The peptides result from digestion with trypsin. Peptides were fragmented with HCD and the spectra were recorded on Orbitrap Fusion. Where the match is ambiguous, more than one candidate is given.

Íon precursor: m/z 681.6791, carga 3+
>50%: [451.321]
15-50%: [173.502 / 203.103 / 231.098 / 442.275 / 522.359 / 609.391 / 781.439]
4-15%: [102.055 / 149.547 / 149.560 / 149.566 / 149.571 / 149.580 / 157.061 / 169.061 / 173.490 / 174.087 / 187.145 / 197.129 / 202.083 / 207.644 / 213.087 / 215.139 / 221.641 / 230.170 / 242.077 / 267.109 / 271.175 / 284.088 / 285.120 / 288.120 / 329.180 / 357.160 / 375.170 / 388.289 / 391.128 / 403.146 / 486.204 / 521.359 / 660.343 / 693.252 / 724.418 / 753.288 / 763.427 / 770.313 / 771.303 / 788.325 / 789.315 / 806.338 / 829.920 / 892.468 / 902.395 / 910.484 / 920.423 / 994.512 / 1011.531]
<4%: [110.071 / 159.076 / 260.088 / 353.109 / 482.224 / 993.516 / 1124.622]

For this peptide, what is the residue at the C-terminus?
Lysine, i.e. K.

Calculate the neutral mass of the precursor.
Using (m/z − 1.00728) × 3, the mass is 2042.015 Da.

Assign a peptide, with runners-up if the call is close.
NSTEC[Carbamidomethyl]TLILTEGDSAK[TMTpro] (very strong, 99%)

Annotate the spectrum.
451.321 y1
522.359 y2
609.391 y3
724.418 y4
781.439 y5
910.484 y6
1011.531 y7
1124.622 y8
202.083 b2
693.252 b6
806.338 b7
763.427 y5-H2O
892.468 y6-H2O
993.516 y7-H2O
994.512 y7-NH3
285.120 b3-H2O
788.325 b7-H2O
789.315 b7-NH3
902.395 b8-NH3
174.087 a2
159.076 internal SA
187.145 internal TL-CO
197.129 internal TL-H2O
203.103 internal TE-CO
213.087 internal TE-H2O
215.139 internal TL
231.098 internal TE
242.077 internal GDS-H2O
260.088 internal GDS
288.120 internal TEG
357.160 internal C[Carbamidomethyl]TL-H2O
375.170 internal C[Carbamidomethyl]TL
391.128 internal TEC[Carbamidomethyl]
403.146 internal TEGD
102.055 immonium E

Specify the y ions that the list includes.
y1, y2, y3, y4, y5, y6, y7 and y8.

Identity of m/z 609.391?
m/z 609.391 is labelled y3, which refers to the last 3 residues (SAK), charge 1+.

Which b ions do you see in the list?
b2, b6 and b7.

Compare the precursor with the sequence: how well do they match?
Against the calculated m/z of 681.6794, the error is -0.4 ppm.